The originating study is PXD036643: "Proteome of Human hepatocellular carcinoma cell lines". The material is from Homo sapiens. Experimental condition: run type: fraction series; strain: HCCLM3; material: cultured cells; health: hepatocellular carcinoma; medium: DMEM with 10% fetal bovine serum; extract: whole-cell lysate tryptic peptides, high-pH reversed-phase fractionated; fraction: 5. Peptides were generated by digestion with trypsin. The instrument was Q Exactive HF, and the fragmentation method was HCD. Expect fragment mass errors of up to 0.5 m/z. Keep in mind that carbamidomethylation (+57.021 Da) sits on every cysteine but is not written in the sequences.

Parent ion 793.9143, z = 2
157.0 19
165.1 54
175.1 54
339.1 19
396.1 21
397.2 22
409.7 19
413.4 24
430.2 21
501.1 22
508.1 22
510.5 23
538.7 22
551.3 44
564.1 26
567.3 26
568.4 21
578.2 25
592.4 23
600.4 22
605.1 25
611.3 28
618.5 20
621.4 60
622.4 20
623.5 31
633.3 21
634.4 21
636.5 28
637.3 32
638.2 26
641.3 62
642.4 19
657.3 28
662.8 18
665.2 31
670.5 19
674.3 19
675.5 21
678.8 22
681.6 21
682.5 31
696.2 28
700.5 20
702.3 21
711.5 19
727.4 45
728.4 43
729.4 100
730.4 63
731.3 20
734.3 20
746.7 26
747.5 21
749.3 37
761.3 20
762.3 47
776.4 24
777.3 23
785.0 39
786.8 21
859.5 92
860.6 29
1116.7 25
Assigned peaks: 175.1 is y1; 413.4 is b8 2+; 430.2 is y8 2+; 551.3 is y5-NH3; 637.3 is y11 2+; 762.3 is y7; 785.0 is p-H2O 2+; 859.5 is y8; 860.6 is y8 isotope; 1116.7 is b11
Sequences that fit:
  GLSGPCRPPPPPQAR, secure
Modified residues: only the fixed ones | Molecular formula: C68H111N23O19S | Monoisotopic mass: 1585.8147 Da | Mass error: -0.4 ppm | Explained intensity: 21% | Bond coverage: 5 of 14 | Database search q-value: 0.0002 | Protein match: Serine/threonine-protein kinase 17A (STK17A, Q9UEE5) | Position in protein: 26-40 | Residues whose order the peaks leave open: G1-G4, P5-R7, P12-A14